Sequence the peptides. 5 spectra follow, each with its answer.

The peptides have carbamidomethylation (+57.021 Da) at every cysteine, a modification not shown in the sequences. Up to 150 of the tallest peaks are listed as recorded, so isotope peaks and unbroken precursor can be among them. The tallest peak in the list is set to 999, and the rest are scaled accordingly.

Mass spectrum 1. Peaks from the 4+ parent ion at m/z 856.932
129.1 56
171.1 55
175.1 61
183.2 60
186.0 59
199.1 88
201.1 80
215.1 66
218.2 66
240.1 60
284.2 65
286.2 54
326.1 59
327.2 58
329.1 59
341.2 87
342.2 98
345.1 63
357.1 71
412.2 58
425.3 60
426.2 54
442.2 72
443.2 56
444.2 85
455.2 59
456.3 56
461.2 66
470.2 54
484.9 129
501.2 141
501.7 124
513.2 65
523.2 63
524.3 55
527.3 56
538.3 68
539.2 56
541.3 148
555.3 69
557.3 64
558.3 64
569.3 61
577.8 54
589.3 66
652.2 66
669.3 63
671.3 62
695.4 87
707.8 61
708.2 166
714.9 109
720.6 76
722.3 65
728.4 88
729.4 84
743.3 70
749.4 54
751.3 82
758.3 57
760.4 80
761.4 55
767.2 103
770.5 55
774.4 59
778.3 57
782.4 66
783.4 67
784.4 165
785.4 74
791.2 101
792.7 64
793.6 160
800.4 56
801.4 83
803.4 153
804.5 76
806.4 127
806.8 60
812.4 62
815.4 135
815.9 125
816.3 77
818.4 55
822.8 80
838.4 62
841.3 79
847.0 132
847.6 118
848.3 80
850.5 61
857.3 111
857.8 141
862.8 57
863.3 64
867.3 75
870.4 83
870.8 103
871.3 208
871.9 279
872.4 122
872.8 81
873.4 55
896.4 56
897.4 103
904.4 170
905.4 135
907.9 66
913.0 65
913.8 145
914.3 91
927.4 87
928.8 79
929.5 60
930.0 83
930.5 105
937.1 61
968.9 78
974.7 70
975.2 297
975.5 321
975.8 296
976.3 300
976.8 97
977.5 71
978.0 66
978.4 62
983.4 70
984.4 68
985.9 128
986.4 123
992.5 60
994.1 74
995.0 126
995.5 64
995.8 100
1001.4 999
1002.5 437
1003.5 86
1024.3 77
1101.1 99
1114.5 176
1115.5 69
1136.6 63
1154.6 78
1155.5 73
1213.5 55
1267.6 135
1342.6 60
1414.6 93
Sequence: VSAPSHGIM[Oxidation]EEIM[Oxidation]SQLIDIGAVIPTENVQDAK, very strong
Elemental formula: C146H242N38O52S2
Protein's organism: Trichodesmium erythraeum
Fragment annotation:
129.1 y1-H2O
201.1 y2-NH3
218.2 y2
240.1 b3-H2O
442.2 b5
444.2 y4-NH3
461.2 y4
501.2 y9(2+)
708.2 b13(2+)
749.4 b8
751.3 b14(2+)
803.4 y7
804.5 y7 iso1
815.4 b15(2+)
871.9 b16(2+)
896.4 b9
904.4 y8
983.4 y9-H2O
985.9 b18(2+)
1001.4 y9
1002.5 y9 iso1
1114.5 y10
1115.5 y10 iso1
1154.6 b11
1213.5 y11
1267.6 b12 or y12-NH3
1414.6 b13

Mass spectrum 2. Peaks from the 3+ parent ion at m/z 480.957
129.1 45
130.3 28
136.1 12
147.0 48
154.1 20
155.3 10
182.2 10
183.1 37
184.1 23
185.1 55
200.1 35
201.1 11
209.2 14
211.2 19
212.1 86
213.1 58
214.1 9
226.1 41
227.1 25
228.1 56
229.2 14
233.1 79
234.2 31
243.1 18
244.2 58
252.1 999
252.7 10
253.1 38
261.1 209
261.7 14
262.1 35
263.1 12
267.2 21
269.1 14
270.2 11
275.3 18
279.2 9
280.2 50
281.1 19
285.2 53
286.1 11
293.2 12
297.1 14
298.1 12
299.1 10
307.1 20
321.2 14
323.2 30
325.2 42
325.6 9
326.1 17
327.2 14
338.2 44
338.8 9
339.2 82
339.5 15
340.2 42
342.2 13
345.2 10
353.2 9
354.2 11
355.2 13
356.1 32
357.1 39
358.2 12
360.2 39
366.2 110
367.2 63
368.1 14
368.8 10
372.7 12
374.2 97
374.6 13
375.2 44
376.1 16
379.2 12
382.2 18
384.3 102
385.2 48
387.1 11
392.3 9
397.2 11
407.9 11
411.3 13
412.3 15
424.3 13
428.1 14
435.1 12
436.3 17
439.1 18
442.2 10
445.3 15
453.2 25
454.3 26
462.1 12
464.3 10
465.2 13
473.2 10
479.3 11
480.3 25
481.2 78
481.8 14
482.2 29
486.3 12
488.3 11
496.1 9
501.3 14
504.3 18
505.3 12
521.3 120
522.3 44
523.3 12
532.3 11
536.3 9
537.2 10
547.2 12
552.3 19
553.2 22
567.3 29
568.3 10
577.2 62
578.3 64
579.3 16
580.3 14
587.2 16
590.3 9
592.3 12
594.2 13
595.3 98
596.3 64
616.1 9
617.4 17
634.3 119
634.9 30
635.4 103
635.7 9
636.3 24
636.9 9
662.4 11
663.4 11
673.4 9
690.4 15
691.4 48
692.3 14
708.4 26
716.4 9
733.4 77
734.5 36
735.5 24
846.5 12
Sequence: QVGVPNIVIFLNK, very strong
Elemental formula: C68H113N17O17
Protein's organism: Trichodesmium erythraeum
Fragment annotation:
147.0 y1
228.1 b2
252.1 y4-H2O(2+)
261.1 y2
267.2 b3-H2O
285.2 b3
366.2 b4-H2O
374.2 y3
384.3 b4
521.3 y4
522.3 y4 iso1
577.2 b6-H2O
595.3 b6
634.3 y5
708.4 b7
733.4 y6
734.5 y6 iso1

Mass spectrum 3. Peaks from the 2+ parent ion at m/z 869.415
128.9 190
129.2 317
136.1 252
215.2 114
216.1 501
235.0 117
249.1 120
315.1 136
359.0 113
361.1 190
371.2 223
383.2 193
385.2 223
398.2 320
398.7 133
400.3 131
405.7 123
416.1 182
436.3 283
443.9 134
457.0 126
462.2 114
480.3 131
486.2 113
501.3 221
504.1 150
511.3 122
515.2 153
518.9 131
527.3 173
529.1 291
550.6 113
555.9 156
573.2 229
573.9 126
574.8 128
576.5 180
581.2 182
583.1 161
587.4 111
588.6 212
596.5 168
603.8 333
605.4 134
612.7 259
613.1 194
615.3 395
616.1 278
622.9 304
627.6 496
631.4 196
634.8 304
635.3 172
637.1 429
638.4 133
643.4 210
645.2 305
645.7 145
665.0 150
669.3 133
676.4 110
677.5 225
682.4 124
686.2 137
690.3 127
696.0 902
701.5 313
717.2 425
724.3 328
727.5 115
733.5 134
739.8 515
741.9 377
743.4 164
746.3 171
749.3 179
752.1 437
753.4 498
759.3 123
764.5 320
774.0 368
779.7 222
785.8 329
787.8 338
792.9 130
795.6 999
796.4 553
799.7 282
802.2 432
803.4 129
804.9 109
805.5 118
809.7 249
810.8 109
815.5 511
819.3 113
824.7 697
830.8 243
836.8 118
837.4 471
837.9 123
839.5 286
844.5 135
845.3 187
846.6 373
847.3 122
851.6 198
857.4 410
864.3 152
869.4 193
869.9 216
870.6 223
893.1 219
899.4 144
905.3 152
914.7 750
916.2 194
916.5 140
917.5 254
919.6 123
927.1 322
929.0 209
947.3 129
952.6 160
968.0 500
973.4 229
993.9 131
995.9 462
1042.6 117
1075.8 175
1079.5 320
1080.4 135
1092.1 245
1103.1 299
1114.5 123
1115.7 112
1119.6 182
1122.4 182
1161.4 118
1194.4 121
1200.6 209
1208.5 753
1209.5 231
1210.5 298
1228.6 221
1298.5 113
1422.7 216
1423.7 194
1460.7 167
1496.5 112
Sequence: KLEASSDVDDELAAM[Oxidation]K, strong
Elemental formula: C71H120N18O30S
Protein's organism: Trichodesmium erythraeum
Fragment annotation:
129.2 y1-H2O
371.2 b3
436.3 y4
501.3 a5
511.3 b5-H2O
529.1 b5
605.4 y11(2+)
805.5 y15(2+)
1122.4 y10
1496.5 y14

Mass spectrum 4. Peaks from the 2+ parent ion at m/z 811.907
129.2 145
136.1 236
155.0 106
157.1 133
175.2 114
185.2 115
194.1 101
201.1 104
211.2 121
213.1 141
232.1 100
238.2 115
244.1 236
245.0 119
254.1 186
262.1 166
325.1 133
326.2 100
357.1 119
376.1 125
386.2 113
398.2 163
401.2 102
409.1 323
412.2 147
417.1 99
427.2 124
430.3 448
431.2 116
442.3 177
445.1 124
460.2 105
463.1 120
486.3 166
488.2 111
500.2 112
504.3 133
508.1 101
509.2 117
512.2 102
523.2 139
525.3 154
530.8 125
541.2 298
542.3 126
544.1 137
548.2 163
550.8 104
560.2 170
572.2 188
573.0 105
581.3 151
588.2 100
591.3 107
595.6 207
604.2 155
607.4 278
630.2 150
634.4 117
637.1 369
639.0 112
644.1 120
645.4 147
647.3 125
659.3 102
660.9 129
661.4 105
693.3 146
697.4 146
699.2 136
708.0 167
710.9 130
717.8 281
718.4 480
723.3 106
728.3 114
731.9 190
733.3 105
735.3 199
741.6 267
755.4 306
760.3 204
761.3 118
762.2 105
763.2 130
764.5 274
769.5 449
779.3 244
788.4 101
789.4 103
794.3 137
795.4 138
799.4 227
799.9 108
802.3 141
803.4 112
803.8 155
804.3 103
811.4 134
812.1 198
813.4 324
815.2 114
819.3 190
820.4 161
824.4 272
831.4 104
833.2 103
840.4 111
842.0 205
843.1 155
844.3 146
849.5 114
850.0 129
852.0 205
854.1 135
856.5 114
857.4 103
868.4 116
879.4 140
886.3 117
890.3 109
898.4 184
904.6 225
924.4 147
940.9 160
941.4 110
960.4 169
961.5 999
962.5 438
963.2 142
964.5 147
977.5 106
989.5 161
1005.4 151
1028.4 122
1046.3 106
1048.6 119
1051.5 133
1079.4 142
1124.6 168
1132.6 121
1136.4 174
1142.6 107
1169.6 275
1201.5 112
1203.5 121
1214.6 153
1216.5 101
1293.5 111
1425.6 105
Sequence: ASIHYFSLEAEIDK, strong
Elemental formula: C74H111N17O24
Protein's organism: Trichodesmium erythraeum
Fragment annotation:
136.1 Imm-Y
244.1 a3 or y2-H2O
254.1 b3-H2O
262.1 y2
409.1 b4
504.3 y4
572.2 b5
788.4 b7-H2O
904.6 y8
1048.6 b9
1051.5 y9
1214.6 y10

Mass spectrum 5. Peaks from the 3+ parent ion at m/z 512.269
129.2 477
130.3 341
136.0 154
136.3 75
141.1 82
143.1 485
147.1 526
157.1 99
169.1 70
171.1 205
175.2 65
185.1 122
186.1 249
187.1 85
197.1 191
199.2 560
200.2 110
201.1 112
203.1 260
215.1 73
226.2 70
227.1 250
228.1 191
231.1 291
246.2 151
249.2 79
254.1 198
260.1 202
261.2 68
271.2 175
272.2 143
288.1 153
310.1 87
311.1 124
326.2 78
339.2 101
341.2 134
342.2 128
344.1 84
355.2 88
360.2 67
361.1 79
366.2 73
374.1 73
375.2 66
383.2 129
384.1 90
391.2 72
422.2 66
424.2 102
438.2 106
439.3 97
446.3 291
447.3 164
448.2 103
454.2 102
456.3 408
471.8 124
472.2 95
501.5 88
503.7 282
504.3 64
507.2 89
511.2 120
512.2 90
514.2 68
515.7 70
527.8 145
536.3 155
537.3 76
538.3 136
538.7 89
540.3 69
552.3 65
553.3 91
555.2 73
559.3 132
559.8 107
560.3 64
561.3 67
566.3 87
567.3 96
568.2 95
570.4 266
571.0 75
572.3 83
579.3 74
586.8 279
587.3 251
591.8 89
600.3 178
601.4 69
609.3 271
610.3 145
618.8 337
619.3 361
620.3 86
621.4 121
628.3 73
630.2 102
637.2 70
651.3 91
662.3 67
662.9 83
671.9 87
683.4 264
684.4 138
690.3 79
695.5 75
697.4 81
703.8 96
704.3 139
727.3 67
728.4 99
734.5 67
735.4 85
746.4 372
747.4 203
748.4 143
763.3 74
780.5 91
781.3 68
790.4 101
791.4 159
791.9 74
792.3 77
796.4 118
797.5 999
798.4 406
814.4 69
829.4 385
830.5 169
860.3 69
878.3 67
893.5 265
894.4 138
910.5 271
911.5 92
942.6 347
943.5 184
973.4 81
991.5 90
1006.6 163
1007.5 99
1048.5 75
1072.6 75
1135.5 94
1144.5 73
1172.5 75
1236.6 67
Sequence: GAGLTELM[Oxidation]HYSLVK, very strong
Elemental formula: C68H111N17O21S
Protein's organism: Trichodesmium erythraeum
Fragment annotation:
129.2 b2 or y1-H2O
136.0 Imm-Y
147.1 y1
186.1 b3
246.2 y2
271.2 a4
446.3 y4
503.7 y8(2+)
609.3 y5
610.3 y5 iso1
619.3 y10(2+)
703.8 y12(2+)
728.4 y6-H2O
746.4 y6
747.4 y6 iso1
893.5 y7
894.4 y7 iso1
1006.6 y8
1007.5 y8 iso1
1135.5 y9
1236.6 y10

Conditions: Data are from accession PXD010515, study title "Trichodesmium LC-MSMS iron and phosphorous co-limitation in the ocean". Sample species: Trichodesmium erythraeum IMS101. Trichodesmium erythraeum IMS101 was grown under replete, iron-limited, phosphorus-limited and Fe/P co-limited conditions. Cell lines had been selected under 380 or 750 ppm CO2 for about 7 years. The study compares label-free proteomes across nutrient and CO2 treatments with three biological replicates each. Conditions of this sample: strain: IMS101. Proteolysis was carried out with trypsin. Measurements were performed with Orbitrap Fusion as the instrument. Fragment m/z values are accurate only to about 0.5.